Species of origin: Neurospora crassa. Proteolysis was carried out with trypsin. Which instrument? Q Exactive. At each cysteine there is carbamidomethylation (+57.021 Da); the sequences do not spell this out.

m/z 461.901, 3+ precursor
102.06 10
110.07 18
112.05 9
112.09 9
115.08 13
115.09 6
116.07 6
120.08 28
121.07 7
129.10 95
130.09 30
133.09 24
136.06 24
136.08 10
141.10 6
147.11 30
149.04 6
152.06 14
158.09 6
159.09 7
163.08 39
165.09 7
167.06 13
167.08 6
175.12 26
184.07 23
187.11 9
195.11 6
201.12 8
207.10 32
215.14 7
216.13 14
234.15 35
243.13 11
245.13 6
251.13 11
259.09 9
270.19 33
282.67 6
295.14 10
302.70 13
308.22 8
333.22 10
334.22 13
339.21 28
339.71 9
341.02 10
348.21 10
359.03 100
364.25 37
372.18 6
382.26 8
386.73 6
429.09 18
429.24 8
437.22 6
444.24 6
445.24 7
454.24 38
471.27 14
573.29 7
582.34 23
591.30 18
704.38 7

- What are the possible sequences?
  RLS(ph)DKLEEVSK (confidence 99%)

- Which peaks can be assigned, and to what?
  {"y1-H2O": 129.10, "b4-H3PO4": 454.24, "y2": 234.15, "b2": 270.19, "y1-NH3": 130.09, "y1": 147.11, "b3-H3PO4": 339.21, "b5-H3PO4": 582.34, "y5": 591.30, "y2-H2O": 216.13, "y3": 333.22, "Imm-E": 102.06, "b6-H3PO4^2+": 348.21, "Imm-R-NH3": 112.09, "p-H3PO4^3+": 429.24, "y6": 704.38, "y5-H2O": 573.29, "y4-H2O": 444.24, "internal LEE": 372.18}

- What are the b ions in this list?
  b2.